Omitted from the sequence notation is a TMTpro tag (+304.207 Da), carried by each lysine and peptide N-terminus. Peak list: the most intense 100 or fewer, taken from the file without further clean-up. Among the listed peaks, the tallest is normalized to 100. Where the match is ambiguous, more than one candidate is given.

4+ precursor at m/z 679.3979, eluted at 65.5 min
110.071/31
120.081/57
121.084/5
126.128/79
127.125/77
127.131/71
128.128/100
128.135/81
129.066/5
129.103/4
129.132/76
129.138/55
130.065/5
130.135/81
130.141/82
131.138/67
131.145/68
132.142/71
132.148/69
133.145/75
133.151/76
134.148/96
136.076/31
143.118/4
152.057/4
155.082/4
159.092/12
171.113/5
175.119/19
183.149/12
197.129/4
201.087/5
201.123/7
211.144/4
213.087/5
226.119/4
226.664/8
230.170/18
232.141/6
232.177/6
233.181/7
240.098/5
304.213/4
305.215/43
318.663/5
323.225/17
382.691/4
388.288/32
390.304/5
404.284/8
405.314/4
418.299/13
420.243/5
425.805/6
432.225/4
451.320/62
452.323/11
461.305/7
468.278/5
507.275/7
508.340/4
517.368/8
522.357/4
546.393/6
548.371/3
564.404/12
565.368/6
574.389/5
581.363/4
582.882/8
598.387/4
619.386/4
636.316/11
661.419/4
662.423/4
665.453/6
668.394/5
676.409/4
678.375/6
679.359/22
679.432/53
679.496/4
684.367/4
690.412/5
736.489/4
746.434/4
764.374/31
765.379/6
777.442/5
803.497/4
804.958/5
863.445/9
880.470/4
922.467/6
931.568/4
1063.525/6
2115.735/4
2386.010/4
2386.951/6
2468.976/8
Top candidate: DSEQVAELKQELATLK
ID confidence: secure
Modifications: only the fixed ones
Elemental formula: C101[13C]21H207N23[15N]6O38
Monoisotopic mass: 2713.5683 Da
Precursor mass error: -2.2 ppm
Matched intensity: 71%
Bonds covered: 11 of 15
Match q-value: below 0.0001
Protein match: General vesicular transport factor p115 (USO1, O60763)
Residues: 783-798
Species: Homo sapiens
Residues the ladder does not order: A6-E7, L8-K9, Q10-L12
Explained peaks: reporter = 126.128 | reporter = 127.125 | reporter = 127.131 | reporter = 128.128 | reporter = 128.135 | reporter = 129.132 | reporter = 129.138 | reporter = 130.135 | reporter = 130.141 | reporter = 131.138 | reporter = 131.145 | reporter = 132.142 | reporter = 132.148 | reporter = 133.145 | reporter = 133.151 | reporter = 134.148 | tag ion = 305.215 | b1 = 420.243 | y1 = 451.320 | y1 13C = 452.323 | b2 = 507.275 | y2-H2O = 546.393 | y2 = 564.404 | b3 = 636.316 | y3 = 665.453 | internal KQE = 690.412 | y4 = 736.489 | b4 = 764.374 | b4 13C = 765.379 | internal ELKQ = 803.497 | b9²⁺ = 804.958 | b5 = 863.445 | b7 = 1063.525

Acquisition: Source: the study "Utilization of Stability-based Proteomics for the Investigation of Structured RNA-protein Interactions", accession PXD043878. Organism of origin: Homo sapiens. The sample: strain: LNCaP; material: nuclear lysate. Protease used: trypsin. The measurements used Orbitrap Exploris 480 as the mass spectrometer and HCD for fragmentation.